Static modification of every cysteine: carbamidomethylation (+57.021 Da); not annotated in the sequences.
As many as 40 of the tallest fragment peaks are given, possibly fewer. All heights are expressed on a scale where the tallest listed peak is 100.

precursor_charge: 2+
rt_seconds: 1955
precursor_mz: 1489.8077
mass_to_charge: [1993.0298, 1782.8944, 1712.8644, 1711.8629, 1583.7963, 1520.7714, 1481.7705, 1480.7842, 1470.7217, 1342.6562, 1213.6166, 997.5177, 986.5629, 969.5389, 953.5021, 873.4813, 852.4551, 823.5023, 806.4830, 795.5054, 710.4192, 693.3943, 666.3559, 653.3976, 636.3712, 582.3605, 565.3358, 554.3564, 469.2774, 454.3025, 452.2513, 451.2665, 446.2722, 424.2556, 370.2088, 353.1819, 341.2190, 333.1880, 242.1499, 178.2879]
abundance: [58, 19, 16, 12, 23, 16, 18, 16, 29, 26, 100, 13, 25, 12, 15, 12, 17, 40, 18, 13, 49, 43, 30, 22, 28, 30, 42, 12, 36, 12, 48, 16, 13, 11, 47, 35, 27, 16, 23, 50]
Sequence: QLQVLAGIYPIAQIQEPYTSVGYLASR
Posterior probability: 0.99
Intensity explained: 88% | Bonds covered: 19 of 26 | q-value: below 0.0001 | From protein: Guanine nucleotide-binding protein-like 1 (Gnl1, P36916) | Organism: Mus musculus | Measured neutral mass: 2977.601 Da | Order not fixed by the main ion series: Q1-L2, P10-I11, P17-Y18, S20-V21, G22-Y23, A25-R27
Peak identities: y(3) (333.1880) | y(4) (446.2722) | y(6) (666.3559) | y(8) (852.4551) | y(9) (953.5021) | y(11) (1213.6166) | y(12) (1342.6562) | y(13) (1470.7217) | y(14) (1583.7963) | y(15) (1711.8629) | y(16) (1782.8944) | y(18) (1993.0298) | b(2) (242.1499) | b(3) (370.2088) | b(4) (469.2774) | b(5) (582.3605) | b(6) (653.3976) | b(7) (710.4192) | b(8) (823.5023) | b(9) (986.5629) | b(3)-NH3 (353.1819) | b(4)-H2O (451.2665) | b(4)-NH3 (452.2513) | b(5)-NH3 (565.3358) | b(6)-NH3 (636.3712) | b(7)-NH3 (693.3943) | b(8)-NH3 (806.4830) | b(9)-NH3 (969.5389) | a(8) (795.5054) | p-H2O²⁺ (1480.7842) | LQV internal (341.2190) | LQVL internal (454.3025) | y(15) 13C (1712.8644)

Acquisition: Organism: Mus musculus. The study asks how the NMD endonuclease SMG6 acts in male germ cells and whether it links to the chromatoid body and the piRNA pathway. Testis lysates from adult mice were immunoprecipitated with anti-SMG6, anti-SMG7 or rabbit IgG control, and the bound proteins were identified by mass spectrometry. The sample: material: chromatoid body from testis; genotype: control (Smg6 floxed, Ngn3-Cre negative); extract: DDX4 immunoprecipitation (chromatoid body isolation). The digest was prepared with trypsin. Instrument: LTQ Orbitrap Elite, HCD.